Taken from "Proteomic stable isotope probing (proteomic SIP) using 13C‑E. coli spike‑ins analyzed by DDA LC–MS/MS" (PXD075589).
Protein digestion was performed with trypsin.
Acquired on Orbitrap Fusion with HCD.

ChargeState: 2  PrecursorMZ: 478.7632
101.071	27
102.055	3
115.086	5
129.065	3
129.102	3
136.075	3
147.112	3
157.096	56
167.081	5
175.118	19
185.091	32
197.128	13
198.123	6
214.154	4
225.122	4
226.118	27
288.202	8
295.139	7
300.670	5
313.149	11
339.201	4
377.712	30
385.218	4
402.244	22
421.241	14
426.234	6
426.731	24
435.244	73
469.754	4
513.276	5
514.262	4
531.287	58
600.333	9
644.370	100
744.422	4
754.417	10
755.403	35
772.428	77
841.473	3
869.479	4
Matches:
  SPQLENLR - 99%
Mods: none
Precursor mass error: +3.3 ppm
Matched intensity: 90%
Backbone bonds with an ion: 7 of 7
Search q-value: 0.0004
Fragment assignments:
y5: 644.37
y6: 772.43
y7(2+): 435.24
y4: 531.29
a2: 157.10
y6-NH3: 755.40
b2: 185.09
y6-H2O(2+): 377.71
Imm-Q: 101.07
internal PQ: 226.12
y7-NH3(2+): 426.73
y3: 402.24
y1: 175.12
b3: 313.15
y6-H2O: 754.42
y2: 288.20
b3-H2O: 295.14
internal PQ-CO: 198.12
b4: 426.23
y4-H2O: 513.28
b2-H2O: 167.08
y3-NH3: 385.22
p-H2O(2+): 469.75
y7: 869.48
y4-NH3: 514.26
internal PQL: 339.20
Imm-E: 102.06